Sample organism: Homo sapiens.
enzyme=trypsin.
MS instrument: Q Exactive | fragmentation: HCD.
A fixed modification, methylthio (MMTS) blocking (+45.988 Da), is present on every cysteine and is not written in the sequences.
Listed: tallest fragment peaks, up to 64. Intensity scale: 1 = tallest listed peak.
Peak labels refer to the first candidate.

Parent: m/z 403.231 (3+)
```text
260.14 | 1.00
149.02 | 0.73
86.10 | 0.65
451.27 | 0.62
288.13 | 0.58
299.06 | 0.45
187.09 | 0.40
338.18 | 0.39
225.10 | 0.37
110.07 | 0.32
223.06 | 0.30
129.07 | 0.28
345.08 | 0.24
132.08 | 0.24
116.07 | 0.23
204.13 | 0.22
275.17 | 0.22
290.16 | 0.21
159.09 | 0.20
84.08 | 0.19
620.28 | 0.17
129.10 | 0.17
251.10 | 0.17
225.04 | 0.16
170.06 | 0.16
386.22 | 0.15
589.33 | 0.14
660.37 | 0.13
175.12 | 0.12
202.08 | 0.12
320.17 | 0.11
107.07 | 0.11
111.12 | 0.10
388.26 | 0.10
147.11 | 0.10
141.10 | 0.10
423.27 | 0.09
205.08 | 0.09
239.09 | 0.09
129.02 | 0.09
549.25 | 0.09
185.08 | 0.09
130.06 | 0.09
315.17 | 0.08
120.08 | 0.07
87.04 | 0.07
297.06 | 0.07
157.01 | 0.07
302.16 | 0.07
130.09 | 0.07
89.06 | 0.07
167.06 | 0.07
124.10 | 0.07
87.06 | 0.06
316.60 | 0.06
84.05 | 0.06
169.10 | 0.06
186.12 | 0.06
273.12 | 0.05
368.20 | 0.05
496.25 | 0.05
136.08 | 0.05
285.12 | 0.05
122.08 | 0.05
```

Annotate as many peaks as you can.
147.11: y1, 204.13: y2, 275.17: y3, 388.26: y4, 589.33: y6, 660.37: y7, 225.10: b2, 338.18: b3, 451.27: b4, 129.10: y1-H2O, 130.09: y1-NH3, 186.12: y2-H2O, 320.17: b3-H2O, 423.27: a4, 273.12: int ASN, 315.17: int SNL, 84.08: immonium K-NH3, 86.10: immonium L/I, 87.06: immonium N, 110.07: immonium H

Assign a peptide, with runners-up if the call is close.
HSLLPASNLAGK [secure]

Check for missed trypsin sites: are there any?
It has none.

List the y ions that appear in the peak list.
y1, y2, y3, y4, y6 and y7.

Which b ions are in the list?
b2, b3 and b4.

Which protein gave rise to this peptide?
Isoform 2 of Ribonucleoprotein PTB-binding 1 (RAVER1, Q8IY67-2), residues 513 to 524.